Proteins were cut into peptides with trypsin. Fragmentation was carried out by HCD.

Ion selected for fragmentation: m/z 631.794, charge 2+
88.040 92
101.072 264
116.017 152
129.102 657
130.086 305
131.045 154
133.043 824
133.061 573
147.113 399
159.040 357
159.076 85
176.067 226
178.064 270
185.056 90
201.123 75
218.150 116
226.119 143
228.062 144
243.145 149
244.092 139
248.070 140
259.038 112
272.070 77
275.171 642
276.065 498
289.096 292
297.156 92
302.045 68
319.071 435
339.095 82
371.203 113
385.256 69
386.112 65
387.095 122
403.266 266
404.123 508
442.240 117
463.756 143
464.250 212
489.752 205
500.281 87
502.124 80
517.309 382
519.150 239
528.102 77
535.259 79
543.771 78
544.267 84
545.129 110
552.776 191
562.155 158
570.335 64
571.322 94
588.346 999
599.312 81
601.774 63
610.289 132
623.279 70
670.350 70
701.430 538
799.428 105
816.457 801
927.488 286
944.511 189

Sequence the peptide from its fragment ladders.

Precursor at m/z 631.794 and 2+, hence neutral mass 1261.573 Da.

Starting from water plus a proton (19.018), the y series reads from the C-terminus:
y1 147.113: +128.095 = K
y2 218.150: +71.037 = A
y3 275.171: +57.021 = G
y4 403.266: +128.095 = K
y5 517.309: +114.043 = N
y6 588.346: +71.037 = A
y7 701.430: +113.084 = L/I
y8 816.457: +115.027 = D
y9 944.511: +128.054 = Q
What remains between the final y ion and the whole peptide (MH+)? 318.07 = residues not identified by this step

b series from the N-terminal end, starting value H+ (1.007):
b1 159.040: +158.033 = D with the terminal +43.01
b2 319.071: +160.031 = C(+57.02)
b4 562.155: +243.084 = a gap that fits D + Q, or E + N, or G + W (order open)

The spectrum is assigned to (carb)-DC(cam)QDIANKGAK, calculated mass 1261.572 Da. The ladders do not distinguish L from I.

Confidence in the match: firm
Fragment assignments:
588.346,y_6
133.043,Imm-C(cam)
816.457,y_8
129.102,y_1-H2O
275.171,y_3
701.430,y_7
404.123,internal-C(cam)QD
319.071,b_2
147.113,y_1
517.309,y_5
159.040,b_1
130.086,y_1-NH3
289.096,internal-C(cam)Q
927.488,y_9-NH3
403.266,y_4
101.072,Imm-Q
464.250,y_9-NH3 2+
552.776,y_10 2+
944.511,y_9
562.155,b_4
131.045,a_1
243.145,internal-NK
463.756,y_9-H2O 2+
244.092,internal-QD
218.150,y_2
371.203,internal-ANKG
545.129,b_4-NH3
799.428,y_8-NH3
571.322,y_6-NH3
88.040,Imm-D
500.281,y_5-NH3
544.267,y_10-NH3 2+
543.771,y_10-H2O 2+
201.123,y_2-NH3
623.279,precursor-NH3 2+
385.256,y_4-H2O